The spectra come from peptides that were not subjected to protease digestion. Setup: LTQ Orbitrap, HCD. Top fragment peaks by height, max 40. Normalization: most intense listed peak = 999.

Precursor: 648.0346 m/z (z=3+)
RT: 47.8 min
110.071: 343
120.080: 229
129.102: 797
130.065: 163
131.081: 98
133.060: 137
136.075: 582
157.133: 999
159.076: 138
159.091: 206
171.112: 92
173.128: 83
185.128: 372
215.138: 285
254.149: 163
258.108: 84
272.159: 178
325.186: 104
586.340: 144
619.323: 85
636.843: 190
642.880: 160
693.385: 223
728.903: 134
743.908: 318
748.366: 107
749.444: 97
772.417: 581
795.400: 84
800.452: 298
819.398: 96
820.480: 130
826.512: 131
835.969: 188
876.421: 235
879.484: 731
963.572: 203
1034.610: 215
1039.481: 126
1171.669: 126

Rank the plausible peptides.
#1 ALSALSDLHAHKLRVDPV [0.99]

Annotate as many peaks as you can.
215.138 (y2), 826.512 (y7), 963.572 (y8), 1034.610 (y9), 1171.669 (y10), 586.340 (y10++), 642.880 (y11++), 743.908 (y13++), 800.452 (y14++), 835.969 (y15++), 879.484 (y16++), 185.128 (b2), 272.159 (b3), 254.149 (b3-H2O), 325.186 (b4-H2O), 157.133 (a2), 131.081 (int. SA-CO), 159.076 (int. SA), 110.071 (Imm-H)

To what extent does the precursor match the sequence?
The calculated m/z comes out at 648.0338, for an error of +1.2 ppm.

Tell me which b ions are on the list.
b2 and b3.

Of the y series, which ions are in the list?
y2, y7, y8, y9, y10, y11, y13, y14, y15 and y16.